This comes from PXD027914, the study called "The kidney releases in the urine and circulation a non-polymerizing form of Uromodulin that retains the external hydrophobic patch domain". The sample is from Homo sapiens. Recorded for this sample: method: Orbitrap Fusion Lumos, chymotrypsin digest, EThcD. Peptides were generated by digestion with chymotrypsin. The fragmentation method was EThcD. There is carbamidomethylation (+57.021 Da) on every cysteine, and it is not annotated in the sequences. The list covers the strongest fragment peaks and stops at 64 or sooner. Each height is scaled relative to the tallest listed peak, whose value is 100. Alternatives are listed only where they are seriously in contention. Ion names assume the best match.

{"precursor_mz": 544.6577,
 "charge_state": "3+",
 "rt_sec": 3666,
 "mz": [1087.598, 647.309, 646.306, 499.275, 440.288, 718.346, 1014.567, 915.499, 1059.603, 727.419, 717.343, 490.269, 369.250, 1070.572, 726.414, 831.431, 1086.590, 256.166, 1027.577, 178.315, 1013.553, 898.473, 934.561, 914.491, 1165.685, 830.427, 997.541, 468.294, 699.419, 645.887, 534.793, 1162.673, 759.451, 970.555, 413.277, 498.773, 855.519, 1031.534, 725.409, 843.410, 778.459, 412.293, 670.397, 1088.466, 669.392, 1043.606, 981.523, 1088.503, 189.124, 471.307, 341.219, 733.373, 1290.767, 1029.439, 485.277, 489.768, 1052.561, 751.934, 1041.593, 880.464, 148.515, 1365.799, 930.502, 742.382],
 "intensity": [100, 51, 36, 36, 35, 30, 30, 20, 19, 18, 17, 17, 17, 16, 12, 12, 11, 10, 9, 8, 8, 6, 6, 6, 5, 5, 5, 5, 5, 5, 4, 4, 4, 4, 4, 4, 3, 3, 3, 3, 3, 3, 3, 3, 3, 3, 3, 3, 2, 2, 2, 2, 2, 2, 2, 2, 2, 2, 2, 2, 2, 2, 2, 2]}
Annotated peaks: y3-H2O = 341.219, c4 = 468.294, z4 = 471.307, c11++ = 645.887, z6 = 699.419, z13++ = 751.934, c13++ = 759.451, c7 = 778.459, z7 = 855.519, c8 = 934.561, c10 = 1162.673, z10 = 1165.685, c11 = 1290.767, z12 = 1365.799
Call: IHSLNPVREVKINL
P(correct): 0.90
Also possible: none close
Molecular formula: C73H126N22O20 | Error: -0.4 ppm | Cleavages seen: 8 of 13 | Protein: Probable serine carboxypeptidase CPVL (CPVL, Q9H3G5) | Location: 217-230 | Neutral mass: 1630.951 Da | Residues whose order the peaks leave open: S3-L4, N5-V7, E9-V10, I12-N13